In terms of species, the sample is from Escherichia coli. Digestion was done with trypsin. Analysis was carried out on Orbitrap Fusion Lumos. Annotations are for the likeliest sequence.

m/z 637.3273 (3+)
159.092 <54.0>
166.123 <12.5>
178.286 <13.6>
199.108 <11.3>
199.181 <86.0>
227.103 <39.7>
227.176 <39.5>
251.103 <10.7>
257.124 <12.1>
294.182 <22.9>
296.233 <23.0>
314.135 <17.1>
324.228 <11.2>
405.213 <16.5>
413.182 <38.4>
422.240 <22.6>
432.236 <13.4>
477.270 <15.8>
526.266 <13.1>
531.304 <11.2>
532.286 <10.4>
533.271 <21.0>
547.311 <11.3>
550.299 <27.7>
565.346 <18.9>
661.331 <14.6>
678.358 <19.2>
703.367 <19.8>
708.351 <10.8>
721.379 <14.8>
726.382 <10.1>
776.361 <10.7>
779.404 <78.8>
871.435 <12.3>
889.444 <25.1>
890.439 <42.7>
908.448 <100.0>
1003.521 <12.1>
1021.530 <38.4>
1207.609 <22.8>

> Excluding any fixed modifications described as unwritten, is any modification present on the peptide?
No reportable modification.

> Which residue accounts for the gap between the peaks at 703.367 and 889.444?
The spacing comes out at 186.077. That corresponds to tryptophan (W), residue mass 186.079.

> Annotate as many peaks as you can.
immonium W (159.092); internal PE-CO (199.108); a2+ (199.181); internal PE (227.103); b2+ (227.176); internal YS (251.103); internal QQ (257.124); y2+ (294.182); internal SPE (314.135); y3-NH3+ (405.213); internal PEW (413.182); y3+ (422.240); b4+ (477.270); internal PEWL (526.266); y4-H2O+ (532.286); y4-NH3+ (533.271); y4+ (550.299); y5-NH3+ (661.331); y5+ (678.358); b6+ (703.367); y11-H2O++ (708.351); y6+ (779.404); b7-H2O+ (871.435); b7+ (889.444); y7-H2O+ (890.439); y7+ (908.448); y8-H2O+ (1003.521); y8+ (1021.530); y9+ (1207.609)

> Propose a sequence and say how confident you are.
LLYSPEWLETQQQFK - very strong, 99%

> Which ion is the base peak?
The ion at m/z 908.448 is y7+, corresponding to the last 7 residues (ETQQQFK), charge 1+.